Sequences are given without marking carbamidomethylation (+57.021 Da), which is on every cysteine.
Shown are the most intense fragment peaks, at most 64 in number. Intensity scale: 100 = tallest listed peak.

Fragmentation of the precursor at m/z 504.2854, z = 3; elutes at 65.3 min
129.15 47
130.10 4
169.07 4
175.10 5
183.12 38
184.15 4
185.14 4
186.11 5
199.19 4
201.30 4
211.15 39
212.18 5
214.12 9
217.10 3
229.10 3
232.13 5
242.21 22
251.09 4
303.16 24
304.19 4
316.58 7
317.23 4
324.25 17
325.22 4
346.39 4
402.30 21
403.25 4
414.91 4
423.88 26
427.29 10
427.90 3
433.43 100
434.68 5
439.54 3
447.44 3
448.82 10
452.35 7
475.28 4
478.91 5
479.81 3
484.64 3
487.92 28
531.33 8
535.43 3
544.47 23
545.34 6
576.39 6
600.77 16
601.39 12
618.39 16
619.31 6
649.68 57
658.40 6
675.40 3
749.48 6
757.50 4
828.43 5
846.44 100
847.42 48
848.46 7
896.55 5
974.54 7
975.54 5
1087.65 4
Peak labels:
y1 +R	175.10
y2 +G	232.13
y3 +A	303.16
y4 +V	402.30
y5 +E	531.33
y6 +S	618.39
y7 +M	749.48
y8 +P	846.44
y8++	423.88
y9 +K	974.54
y9++	487.92
y10 +L	1087.65
y10++	544.47
y11++ +L	600.77
y12++ +P	649.68
y12+++	433.43
b3 +GGV	214.12
b9++	447.44
y8-H2O	828.43
b7-H2O++	324.25
a3	186.11
y4 isotope	403.25
y6 isotope	619.31
y8 isotope	847.42
y9 isotope	975.54
Best candidate: GGVPLLKPMSEVAGR, probability 0.99
Modifications: none; Monoisotopic mass: 1509.8337 Da; Precursor mass error: +0.4 ppm; Bonds covered: 12 of 14; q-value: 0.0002; Residues whose order the peaks leave open: G1-V3

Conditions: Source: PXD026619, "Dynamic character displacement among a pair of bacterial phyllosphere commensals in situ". The study covers Rhizobium sp. Leaf68 and Sphingomonas sp. Leaf257. The digestion used trypsin. The spectra come from Orbitrap Fusion, and fragmentation was by HCD. Low-resolution MS/MS; allow 0.5 m/z on fragment masses.